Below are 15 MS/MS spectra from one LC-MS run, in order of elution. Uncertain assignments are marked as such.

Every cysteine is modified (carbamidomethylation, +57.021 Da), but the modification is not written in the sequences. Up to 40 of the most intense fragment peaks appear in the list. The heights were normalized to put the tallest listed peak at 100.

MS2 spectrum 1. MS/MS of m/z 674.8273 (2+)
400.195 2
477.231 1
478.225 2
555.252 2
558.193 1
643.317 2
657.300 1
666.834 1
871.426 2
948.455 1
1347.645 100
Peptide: RQDTAALDGNMR isolated at M+1
P(correct): 90%
Competing matches: none found
Monoisotopic mass: 1346.6361 Da
Protein: Uncharacterized protein (CHLRE_18g749797v5, A0A2K3CNK3)
Measured neutral mass: 1347.640 Da (M+1 peak)
Matched peaks: 400.195 = b3, 477.231 = y4, 555.252 = b5-NH3, 643.317 = b6, 871.426 = b8, 948.455 = y9, 1347.645 = p

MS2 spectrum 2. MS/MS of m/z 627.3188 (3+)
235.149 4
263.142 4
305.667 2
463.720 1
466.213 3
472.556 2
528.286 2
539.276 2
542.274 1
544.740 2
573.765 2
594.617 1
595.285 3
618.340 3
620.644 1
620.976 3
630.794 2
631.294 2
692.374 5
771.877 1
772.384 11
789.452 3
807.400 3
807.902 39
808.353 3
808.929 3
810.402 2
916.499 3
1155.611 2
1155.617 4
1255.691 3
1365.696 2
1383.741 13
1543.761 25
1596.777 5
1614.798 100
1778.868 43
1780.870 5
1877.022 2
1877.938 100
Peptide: YTARTVDAKTTFDFDK isolated at M+1
P(correct): 30%
Competing matches: none found
Measured neutral mass: 1878.935 Da (M+1 peak)
Matched peaks: 620.976 = p-H2O+++, 772.384 = y13++, 807.400 = b7, 807.902 = y14++, 1543.761 = y13, 1596.777 = y14-H2O, 1614.798 = y14

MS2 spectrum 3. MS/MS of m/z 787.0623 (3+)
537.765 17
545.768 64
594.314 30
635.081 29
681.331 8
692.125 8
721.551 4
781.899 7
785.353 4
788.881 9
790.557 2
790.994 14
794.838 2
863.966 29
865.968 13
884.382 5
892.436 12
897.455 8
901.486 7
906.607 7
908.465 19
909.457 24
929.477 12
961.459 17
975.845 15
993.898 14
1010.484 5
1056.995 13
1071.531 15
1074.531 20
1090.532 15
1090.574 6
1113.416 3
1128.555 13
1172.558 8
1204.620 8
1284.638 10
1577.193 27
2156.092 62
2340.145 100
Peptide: GQP(ox)REPQVYTLPPSREEMTK
P(correct): 20%
Competing matches: GQPREP(ox)QVYTLPPSREEMTK (20%)
Localization is not certain.
Measured neutral mass: 2358.165 Da
Matched peaks for the first candidate: 537.765 = y9++, 594.314 = y10++, 681.331 = b6, 908.465 = b8, 1071.531 = b9, 1074.531 = y9, 1172.558 = b10, 2156.092 = y18-H2O

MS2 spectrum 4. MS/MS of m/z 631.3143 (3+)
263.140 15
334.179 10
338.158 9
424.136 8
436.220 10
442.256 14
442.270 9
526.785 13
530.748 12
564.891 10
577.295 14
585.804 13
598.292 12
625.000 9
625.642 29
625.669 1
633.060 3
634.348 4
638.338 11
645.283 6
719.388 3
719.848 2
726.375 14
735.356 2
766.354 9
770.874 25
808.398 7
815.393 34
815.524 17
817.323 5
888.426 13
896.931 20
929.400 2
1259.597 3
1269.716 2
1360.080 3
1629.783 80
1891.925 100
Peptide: VYACEVTHQGLSSP(ox)VTK
P(correct): 35%
Competing matches: none found
Measured neutral mass: 1890.921 Da
Matched peaks: 263.140 = b2, 334.179 = b3, 442.270 = y4-H2O, 577.295 = y11-NH3++, 585.804 = y11++, 598.292 = y16+++, 625.642 = p-NH3+++, 634.348 = y6, 770.874 = y14-H2O++, 815.393 = y15++, 888.426 = y16-NH3++, 896.931 = y16++, 1629.783 = y15, 1891.925 = p

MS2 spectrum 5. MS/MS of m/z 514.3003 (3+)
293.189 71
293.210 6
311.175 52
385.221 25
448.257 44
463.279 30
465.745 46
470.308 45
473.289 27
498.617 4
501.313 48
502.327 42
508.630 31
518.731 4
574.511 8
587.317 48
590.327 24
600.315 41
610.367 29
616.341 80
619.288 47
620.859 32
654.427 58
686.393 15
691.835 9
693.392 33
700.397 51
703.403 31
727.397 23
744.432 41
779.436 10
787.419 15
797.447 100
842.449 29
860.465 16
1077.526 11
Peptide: RVELLADKN(deam)GGLVR
P(correct): 80%
Competing matches: none found
Measured neutral mass: 1539.879 Da
Matched peaks: 385.221 = b3, 463.279 = b8++, 465.745 = y9++, 501.313 = y5, 508.630 = p-NH3+++, 616.341 = y6, 727.397 = y7-NH3, 744.432 = y7, 779.436 = b7-H2O, 797.447 = b7, 842.449 = y8-NH3

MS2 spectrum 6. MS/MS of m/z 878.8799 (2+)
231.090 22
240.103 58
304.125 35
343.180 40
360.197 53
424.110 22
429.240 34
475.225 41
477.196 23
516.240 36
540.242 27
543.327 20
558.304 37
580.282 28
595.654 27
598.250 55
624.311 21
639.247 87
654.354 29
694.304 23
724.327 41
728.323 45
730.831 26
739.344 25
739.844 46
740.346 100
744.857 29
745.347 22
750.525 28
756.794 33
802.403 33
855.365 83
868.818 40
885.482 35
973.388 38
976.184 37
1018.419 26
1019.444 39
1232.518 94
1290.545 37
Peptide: YDFVDVYN(deam)GHAN(deam)GQR
P(correct): 99%
Competing matches: none found
Monoisotopic mass: 1755.7489 Da
Measured neutral mass: 1755.745 Da
Matched peaks: 360.197 = y3, 475.225 = y4, 477.196 = internal-DFVD, 730.831 = y13-H2O++, 739.344 = b6, 739.844 = y13++, 740.346 = y7, 855.365 = y8, 1018.419 = y9, 1232.518 = y11

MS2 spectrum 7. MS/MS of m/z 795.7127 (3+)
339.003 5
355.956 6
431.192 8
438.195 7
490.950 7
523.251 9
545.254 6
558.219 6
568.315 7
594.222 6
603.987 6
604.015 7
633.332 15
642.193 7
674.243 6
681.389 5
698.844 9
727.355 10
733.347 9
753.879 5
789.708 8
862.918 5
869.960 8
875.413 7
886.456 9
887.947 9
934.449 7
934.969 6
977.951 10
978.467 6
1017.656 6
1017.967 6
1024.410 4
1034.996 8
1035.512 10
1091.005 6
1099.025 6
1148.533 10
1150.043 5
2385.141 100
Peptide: TSQNSELN(deam)NMQDLVEDYKKK
P(correct): 45%
Competing matches: TSQNSELNN(deam)MQDLVEDYKKK (35%)
Localization is not certain.
Measured neutral mass: 2384.116 Da
Matched peaks for the first candidate: 431.192 = b4, 633.332 = y10++, 681.389 = y5, 789.708 = p-H2O+++, 934.449 = y15++, 1034.996 = y17++, 1099.025 = y18++

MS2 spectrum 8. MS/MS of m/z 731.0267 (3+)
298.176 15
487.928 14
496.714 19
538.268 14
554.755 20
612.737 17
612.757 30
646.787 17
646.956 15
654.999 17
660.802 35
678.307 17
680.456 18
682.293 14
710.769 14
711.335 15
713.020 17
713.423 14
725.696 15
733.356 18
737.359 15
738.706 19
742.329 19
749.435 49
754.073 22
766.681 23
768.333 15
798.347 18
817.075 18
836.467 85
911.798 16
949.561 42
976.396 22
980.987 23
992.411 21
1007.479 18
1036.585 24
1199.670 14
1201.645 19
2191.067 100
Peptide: TEQDSKDSTYSLSSTLTLSK
P(correct): 90%
Competing matches: none found
Monoisotopic mass: 2190.0540 Da
Measured neutral mass: 2190.058 Da
Matched peaks: 496.714 = b9++, 612.757 = b11-H2O++, 678.307 = b12++, 749.435 = y7, 836.467 = y8, 949.561 = y9, 980.987 = y18++, 992.411 = b9, 1036.585 = y10, 1199.670 = y11, 2191.067 = p

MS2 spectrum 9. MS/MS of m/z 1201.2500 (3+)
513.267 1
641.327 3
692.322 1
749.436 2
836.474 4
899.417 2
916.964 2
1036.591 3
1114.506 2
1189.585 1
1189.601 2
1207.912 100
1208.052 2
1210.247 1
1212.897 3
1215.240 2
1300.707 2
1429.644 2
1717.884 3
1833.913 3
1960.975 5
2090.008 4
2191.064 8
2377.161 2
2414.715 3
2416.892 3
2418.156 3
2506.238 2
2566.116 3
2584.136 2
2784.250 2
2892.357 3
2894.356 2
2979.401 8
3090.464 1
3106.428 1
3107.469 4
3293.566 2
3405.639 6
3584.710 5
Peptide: VDNALQSGNSQE(-h2o)SVTEQDSKDSTYSLSSTLTLSK
P(correct): 15%
Competing matches: VDNALQSGNS(-h2o)QESVTEQDSKDSTYSLSSTLTLSK (10%); VDNALQSGNSQES(-h2o)VTEQDSKDSTYSLSSTLTLSK (5%)
Localization is not certain.
Measured neutral mass: 3600.728 Da
Matched peaks for the first candidate: 513.267 = b5, 641.327 = b6, 749.436 = y7, 836.474 = y8, 899.417 = b9, 916.964 = y17++, 1036.591 = y10, 1114.506 = b11, 1300.707 = y12, 1717.884 = y16, 1960.975 = y18, 2090.008 = y19, 2191.064 = y20, 2377.161 = y22, 2566.116 = b24

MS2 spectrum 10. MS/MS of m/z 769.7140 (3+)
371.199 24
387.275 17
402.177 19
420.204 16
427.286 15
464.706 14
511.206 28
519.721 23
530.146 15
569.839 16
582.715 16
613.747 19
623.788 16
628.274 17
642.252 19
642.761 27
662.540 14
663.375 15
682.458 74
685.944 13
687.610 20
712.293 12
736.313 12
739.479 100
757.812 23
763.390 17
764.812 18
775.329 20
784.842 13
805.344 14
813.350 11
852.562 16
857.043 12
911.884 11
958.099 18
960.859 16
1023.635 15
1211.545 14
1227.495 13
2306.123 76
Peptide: GPQHMQGGMGGMGGGGGLGPVVVLR isolated at M+1
P(correct): 90%
Competing matches: none found
Monoisotopic mass: 2305.1242 Da
Protein: Uncharacterized protein (CHLRE_18g749797v5, A0A2K3CNK3)
Measured neutral mass: 2306.120 Da (M+1 peak)
Matched peaks: 387.275 = y3, 420.204 = b4, 511.206 = b11-NH3++, 519.721 = b11++, 613.747 = b13++, 642.252 = b14++, 663.375 = y15++, 682.458 = y6, 736.313 = b7, 739.479 = y7, 763.390 = p-H2O+++, 775.329 = b8-H2O, 852.562 = y8, 1023.635 = y11, 2306.123 = p

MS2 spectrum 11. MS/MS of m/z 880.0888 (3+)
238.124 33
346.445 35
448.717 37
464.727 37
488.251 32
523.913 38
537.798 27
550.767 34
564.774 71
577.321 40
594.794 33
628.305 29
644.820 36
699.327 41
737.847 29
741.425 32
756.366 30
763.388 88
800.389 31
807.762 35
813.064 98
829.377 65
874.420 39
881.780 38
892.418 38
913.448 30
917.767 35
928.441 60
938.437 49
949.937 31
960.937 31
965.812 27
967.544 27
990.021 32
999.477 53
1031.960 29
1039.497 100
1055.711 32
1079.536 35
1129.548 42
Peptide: AYHEQLSVAEITN(deam)AAFEPASMMVK
P(correct): 80%
Competing matches: none found
Measured neutral mass: 2637.245 Da
Matched peaks: 464.727 = b8++, 564.774 = b10++, 699.327 = y13++, 756.366 = b14-NH3++, 763.388 = y7, 800.389 = b15++, 829.377 = b7, 874.420 = p-NH3+++, 892.418 = y8, 928.441 = b8, 938.437 = b17++, 999.477 = b9, 1039.497 = y9

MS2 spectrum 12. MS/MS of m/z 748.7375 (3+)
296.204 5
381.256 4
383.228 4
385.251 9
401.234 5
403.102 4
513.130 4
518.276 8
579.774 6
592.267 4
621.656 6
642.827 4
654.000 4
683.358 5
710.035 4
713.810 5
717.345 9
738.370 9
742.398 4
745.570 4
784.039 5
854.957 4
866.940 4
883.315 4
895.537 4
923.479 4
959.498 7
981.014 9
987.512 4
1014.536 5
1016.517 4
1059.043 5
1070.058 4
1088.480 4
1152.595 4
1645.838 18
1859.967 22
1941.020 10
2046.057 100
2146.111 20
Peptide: not identified
Measured neutral mass: 2243.191 Da

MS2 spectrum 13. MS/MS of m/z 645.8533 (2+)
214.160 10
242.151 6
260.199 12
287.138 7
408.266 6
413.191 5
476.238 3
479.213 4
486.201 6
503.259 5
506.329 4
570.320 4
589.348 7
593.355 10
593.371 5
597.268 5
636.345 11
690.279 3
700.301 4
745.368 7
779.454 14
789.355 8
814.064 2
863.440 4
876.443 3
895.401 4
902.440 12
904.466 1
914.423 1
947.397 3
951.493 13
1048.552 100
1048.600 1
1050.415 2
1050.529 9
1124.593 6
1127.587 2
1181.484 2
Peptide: QLPGDWSFVLK isolated at M+1
P(correct): 99%
Competing matches: none found
Monoisotopic mass: 1288.6816 Da
Protein: Aspartate aminotransferase (CHLRE_09g387726v5, A8J129)
Measured neutral mass: 1289.692 Da (M+1 peak)
Matched peaks: 214.160 = a2, 242.151 = b2, 260.199 = y2, 506.329 = y4, 593.371 = y5, 636.345 = p-H2O++, 779.454 = y6, 914.423 = b8-NH3, 951.493 = y8, 1048.552 = y9

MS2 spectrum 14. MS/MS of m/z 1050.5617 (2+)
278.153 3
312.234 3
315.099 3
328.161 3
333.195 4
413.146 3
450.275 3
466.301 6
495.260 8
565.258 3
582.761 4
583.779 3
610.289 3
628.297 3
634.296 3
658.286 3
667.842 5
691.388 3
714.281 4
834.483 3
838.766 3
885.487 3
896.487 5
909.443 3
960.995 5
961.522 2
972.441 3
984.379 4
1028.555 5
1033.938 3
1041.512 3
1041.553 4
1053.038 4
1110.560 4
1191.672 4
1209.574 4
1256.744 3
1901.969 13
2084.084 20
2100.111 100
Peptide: VVSVLTVLHQDWLNGKEY
P(correct): 45%
Competing matches: none found
Measured neutral mass: 2099.109 Da
Matched peaks: 610.289 = y5, 909.443 = y7, 1041.553 = p-H2O++, 1191.672 = b11, 1901.969 = y16, 2100.111 = p

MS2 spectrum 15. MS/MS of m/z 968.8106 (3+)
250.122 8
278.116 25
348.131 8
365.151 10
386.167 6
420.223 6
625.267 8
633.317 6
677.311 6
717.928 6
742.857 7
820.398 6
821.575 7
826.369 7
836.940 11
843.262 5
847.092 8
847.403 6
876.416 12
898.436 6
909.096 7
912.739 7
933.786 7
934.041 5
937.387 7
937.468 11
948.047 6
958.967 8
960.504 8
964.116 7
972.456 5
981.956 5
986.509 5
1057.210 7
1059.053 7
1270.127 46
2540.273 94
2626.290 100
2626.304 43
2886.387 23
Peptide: NYSPYYNTIDDLKDQIVDLTVGNN(deam)K isolated at M+1
P(correct): 55%
Competing matches: none found
Measured neutral mass: 2903.410 Da (M+1 peak)
Matched peaks: 250.122 = a2, 278.116 = b2, 365.151 = b3, 386.167 = internal-VGNN(deam), 625.267 = b5, 633.317 = y6, 836.940 = y15++, 847.092 = y22+++, 960.504 = y9, 972.456 = b16++, 1270.127 = y22++, 2626.290 = y23

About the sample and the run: Digestion of the proteins employed trypsin. The experiment used Q Exactive as its mass spectrometer.